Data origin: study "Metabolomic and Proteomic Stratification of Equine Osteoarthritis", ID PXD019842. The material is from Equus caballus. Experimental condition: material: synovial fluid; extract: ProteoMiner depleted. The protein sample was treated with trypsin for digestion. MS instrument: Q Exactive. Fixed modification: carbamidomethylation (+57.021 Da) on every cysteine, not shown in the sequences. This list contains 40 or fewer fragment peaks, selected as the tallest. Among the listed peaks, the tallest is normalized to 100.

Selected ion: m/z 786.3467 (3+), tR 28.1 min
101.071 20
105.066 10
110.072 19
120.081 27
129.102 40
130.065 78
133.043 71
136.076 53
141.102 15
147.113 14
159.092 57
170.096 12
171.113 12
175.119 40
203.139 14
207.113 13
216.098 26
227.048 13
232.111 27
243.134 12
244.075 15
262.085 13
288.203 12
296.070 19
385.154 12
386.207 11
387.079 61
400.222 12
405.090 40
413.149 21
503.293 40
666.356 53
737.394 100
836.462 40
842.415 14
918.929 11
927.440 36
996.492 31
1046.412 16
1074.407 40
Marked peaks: none
Call: no confident match